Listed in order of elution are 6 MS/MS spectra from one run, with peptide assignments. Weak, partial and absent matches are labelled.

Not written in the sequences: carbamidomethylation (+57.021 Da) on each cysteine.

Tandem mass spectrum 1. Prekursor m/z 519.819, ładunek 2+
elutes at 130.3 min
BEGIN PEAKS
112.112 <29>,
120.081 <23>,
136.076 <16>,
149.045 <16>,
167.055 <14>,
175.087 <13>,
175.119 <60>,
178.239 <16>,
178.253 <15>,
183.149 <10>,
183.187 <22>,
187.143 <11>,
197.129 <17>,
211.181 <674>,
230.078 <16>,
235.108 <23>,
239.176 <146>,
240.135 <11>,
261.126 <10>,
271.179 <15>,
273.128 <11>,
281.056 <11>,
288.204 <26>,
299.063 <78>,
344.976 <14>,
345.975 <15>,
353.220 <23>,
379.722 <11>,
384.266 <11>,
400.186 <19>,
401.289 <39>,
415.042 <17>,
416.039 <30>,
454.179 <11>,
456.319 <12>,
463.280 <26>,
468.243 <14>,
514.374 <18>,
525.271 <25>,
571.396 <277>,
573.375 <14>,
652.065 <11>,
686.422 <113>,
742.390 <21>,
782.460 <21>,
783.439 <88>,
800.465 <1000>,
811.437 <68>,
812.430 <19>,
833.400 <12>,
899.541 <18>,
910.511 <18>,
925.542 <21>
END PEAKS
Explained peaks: 175.119 [y1], 288.204 [y2], 401.289 [y3], 514.374 [y4], 571.396 [y5], 686.422 [y6], 800.465 [y7], 899.541 [y8], 239.176 [b2], 353.220 [b3], 468.243 [b4], 525.271 [b5], 271.179 [y2-NH3], 384.266 [y3-NH3], 782.460 [y7-H2O], 783.439 [y7-NH3], 112.112 [a1], 211.181 [a2], 230.078 [int. ND], 400.186 [int. NDGL]
Proposed sequence: [Delta:H(2)C(2)]-LVNDGLIIR
Confidence in the match: 70%
Other contenders: none close

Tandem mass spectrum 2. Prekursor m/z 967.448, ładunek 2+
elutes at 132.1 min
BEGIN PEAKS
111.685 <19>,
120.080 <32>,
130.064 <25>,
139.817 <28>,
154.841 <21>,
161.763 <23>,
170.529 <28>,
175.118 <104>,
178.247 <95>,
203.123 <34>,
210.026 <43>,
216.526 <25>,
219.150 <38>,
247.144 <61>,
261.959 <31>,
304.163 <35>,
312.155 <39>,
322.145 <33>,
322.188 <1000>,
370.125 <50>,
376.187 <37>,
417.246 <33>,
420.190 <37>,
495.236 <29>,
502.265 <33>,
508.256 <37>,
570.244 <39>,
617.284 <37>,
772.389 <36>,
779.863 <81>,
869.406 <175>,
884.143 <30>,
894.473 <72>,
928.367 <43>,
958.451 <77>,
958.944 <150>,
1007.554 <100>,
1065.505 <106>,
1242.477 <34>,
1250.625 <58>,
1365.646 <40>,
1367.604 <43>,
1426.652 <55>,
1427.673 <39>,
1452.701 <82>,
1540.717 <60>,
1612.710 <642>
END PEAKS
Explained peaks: 175.118 [y1], 322.188 [y2], 508.256 [y4], 1065.505 [y9], 779.863 [y14^2+], 247.144 [b2], 376.187 [b3], 869.406 [b8], 1426.652 [b13], 1612.710 [b15], 420.190 [y3-NH3], 1540.717 [y14-H2O], 219.150 [a2], 958.451 [parent-H2O^2+], 958.944 [parent-NH3^2+], 120.080 [F immonium]
Proposed sequence: VFEVSLGDLNNSEADFR, carrying a sodium ion in place of a proton (+21.982 Da) at an undetermined site
Confidence in the match: 35%
Other contenders: none close

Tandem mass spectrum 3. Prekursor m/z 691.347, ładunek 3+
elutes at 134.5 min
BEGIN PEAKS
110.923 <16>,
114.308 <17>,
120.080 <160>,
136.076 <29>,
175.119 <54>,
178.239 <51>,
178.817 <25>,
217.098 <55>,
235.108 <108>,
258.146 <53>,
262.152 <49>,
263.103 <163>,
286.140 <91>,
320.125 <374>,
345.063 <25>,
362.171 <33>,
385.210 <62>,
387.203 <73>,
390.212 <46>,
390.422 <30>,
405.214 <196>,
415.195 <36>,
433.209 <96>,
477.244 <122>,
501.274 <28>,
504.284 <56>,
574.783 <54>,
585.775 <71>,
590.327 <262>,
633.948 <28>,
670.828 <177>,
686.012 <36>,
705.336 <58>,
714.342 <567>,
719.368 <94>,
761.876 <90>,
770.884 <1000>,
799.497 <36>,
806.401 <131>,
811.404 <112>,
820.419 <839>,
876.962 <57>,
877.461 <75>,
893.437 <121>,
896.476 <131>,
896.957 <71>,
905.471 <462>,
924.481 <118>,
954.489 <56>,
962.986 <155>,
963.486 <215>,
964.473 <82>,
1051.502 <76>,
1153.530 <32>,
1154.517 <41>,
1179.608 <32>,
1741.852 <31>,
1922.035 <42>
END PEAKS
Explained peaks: none made
Proposed sequence: no peptide assigned

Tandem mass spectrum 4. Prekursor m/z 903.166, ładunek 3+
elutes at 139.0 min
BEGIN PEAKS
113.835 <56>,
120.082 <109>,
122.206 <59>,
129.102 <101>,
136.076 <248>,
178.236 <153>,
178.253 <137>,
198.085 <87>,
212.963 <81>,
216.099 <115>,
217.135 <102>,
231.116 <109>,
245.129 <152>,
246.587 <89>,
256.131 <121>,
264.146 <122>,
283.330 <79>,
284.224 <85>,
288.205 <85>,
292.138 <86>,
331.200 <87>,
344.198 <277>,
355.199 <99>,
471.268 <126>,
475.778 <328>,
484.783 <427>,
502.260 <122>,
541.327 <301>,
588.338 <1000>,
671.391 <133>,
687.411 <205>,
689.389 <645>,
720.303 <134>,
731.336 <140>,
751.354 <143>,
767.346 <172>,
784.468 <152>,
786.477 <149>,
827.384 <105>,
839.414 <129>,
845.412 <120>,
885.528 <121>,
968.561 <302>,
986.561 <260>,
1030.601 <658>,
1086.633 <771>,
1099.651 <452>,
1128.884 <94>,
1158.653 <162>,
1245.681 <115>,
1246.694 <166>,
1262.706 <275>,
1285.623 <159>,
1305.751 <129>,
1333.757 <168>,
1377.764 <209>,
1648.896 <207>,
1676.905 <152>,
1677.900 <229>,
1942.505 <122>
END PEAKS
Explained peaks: 588.338 [y6], 687.411 [y7], 786.477 [y8], 1030.601 [y10], 1158.653 [y12], 1245.681 [y13], 471.268 [b5], 671.391 [b7], 784.468 [b8], 885.528 [b9], 986.561 [b10], 1099.651 [b11], 1262.706 [b12], 1333.757 [b13], 1676.905 [b17], 129.102 [y1-H2O], 968.561 [b10-H2O], 484.783 [b10-H2O^2+], 541.327 [b11-H2O^2+], 1305.751 [a13], 216.099 [int. QS], 217.135 [int. PF-CO], 245.129 [int. PF], 256.131 [int. PSA], 344.198 [int. PFV], 355.199 [int. VPSA], 120.082 [F immonium], 136.076 [Y immonium], 1246.694 [y13 isotope], 1677.900 [b17 isotope]
Proposed sequence: RGASVLSITTLYAQSGAPFVVPSAVSK as its M+1 isotope
Confidence in the match: 99%
Other contenders: none close
Monoisotopic mass: 2705.4752 Da
Bonds covered: 14 of 26
Protein: Uncharacterized oxidoreductase F53C11.3 (decr-1.1, Q93761)
Position in protein: 156-182
Protein's organism: Caenorhabditis elegans

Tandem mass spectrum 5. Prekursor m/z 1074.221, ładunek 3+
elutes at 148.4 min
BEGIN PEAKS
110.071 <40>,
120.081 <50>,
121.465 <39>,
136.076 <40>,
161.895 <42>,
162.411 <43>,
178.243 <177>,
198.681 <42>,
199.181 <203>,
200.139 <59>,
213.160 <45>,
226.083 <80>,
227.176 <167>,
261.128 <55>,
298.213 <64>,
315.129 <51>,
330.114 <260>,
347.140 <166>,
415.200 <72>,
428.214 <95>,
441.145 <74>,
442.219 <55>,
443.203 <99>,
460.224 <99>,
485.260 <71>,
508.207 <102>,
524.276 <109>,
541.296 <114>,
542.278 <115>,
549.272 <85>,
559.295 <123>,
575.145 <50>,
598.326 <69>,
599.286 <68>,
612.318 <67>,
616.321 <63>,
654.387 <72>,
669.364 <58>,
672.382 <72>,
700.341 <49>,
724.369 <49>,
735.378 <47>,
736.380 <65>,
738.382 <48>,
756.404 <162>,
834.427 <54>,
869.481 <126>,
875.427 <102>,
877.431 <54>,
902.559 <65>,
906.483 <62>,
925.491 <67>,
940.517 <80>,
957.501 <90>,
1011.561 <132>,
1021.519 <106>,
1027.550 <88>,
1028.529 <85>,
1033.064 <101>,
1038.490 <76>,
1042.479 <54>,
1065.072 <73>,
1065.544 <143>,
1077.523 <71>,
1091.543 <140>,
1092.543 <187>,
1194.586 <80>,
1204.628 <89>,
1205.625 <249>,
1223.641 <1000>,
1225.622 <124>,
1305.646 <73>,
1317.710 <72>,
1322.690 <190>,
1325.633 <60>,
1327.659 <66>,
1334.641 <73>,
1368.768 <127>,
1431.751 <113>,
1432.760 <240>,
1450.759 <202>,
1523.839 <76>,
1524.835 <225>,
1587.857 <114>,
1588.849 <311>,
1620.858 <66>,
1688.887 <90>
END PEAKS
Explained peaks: 598.326 [y5], 669.364 [y6], 756.404 [y7], 869.481 [y8], 940.517 [y9], 1011.561 [y10], 1223.641 [y12], 612.318 [y12^2+], 1322.690 [y13], 1450.759 [y15], 1620.858 [y17], 227.176 [b2], 298.213 [b3], 541.296 [b5], 654.387 [b6], 738.382 [y7-H2O], 1205.625 [y12-H2O], 1432.760 [y15-H2O], 1225.622 [y25-H2O^2+], 524.276 [b5-NH3], 1194.586 [b12-H2O], 199.181 [a2], 315.129 [int. AEN], 428.214 [int. IAEN], 110.071 [H immonium]
Proposed sequence: IIAENLVDN[Deamidated]GATLQM[Oxidation]GIGAVPDAALSALSNHK
Confidence in the match: 85%
Other contenders: none close
Monoisotopic mass: 3219.6445 Da
Bonds covered: 14 of 31
Protein: Acetyl-CoA hydrolase (acer-1, Q18599)
Position in protein: 234-265
Protein's organism: Caenorhabditis elegans

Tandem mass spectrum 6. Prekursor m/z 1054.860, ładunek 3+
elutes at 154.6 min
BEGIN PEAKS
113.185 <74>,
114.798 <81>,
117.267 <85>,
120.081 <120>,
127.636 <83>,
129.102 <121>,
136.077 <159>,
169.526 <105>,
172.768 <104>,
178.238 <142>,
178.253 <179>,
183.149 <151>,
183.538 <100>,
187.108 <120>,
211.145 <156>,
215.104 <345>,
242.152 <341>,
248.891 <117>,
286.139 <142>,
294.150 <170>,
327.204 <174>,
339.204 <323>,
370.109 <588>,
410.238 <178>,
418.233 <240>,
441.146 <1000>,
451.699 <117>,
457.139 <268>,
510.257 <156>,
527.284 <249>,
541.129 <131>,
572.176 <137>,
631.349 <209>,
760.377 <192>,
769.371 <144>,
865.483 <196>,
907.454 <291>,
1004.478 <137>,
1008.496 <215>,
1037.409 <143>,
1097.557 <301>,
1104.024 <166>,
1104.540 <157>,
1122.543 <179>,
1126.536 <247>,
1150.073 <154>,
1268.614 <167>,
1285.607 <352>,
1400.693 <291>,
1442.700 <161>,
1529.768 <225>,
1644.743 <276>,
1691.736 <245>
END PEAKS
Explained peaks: 631.349 [y5], 760.377 [y6], 907.454 [y7], 1008.496 [y8], 1122.543 [y9], 1285.607 [y10], 215.104 [b2], 527.284 [b5], 865.483 [b8], 129.102 [y1-H2O], 1104.540 [y9-H2O], 510.257 [b5-NH3], 187.108 [a2], 339.204 [int. PLQ], 410.238 [int. LQAP], 120.081 [F immonium], 136.077 [Y immonium]
Proposed sequence: DVLQAPLQPLSENLDSGVYNTFEQDQIK as its M+1 isotope
Confidence in the match: 90%
Other contenders: none close
Monoisotopic mass: 3160.5564 Da
Bonds covered: 9 of 27
Protein: Protein arginine N-methyltransferase 5 (prmt-5, P46580)
Position in protein: 358-385
Protein's organism: Caenorhabditis elegans

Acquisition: Sample origin: Caenorhabditis elegans. Recorded for this sample: material: whole body; genotype: wild type; treatment: Escherichia coli OP50 (control); time: 12 h post L4 (young adult); medium: peptone-free medium plates. Protein digestion was performed with trypsin. Instrument and fragmentation method: Orbitrap Fusion Lumos, HCD.